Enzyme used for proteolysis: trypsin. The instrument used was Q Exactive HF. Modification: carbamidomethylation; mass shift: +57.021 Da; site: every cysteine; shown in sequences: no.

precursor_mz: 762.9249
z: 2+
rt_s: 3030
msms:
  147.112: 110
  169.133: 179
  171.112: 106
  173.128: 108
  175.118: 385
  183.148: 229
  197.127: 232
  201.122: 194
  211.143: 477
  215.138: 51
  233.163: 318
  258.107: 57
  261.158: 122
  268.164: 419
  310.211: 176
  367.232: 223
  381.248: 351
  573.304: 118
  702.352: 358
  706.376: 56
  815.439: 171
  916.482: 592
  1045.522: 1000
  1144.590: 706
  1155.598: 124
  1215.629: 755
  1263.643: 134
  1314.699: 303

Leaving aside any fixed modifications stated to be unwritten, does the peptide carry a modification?
Modifications to report: none.

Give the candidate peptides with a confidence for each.
LPVAVETLEQQAAR (confidence 99%)

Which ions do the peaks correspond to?
internal-PV-CO (169.13) | internal-VA (171.11) | y1 (175.12) | a2 (183.15) | internal-PV (197.13) | b2 (211.14) | internal-TL (215.14) | internal-EQ (258.11) | internal-PVA (268.16) | b3 (310.21) | internal-PVAV (367.23) | b4 (381.25) | y5 (573.30) | y6 (702.35) | y13^2 (706.38) | y7 (815.44) | y8 (916.48) | y9 (1045.52) | y10 (1144.59) | y11 (1215.63) | y12 (1314.70)

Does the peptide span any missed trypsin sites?
No site was missed.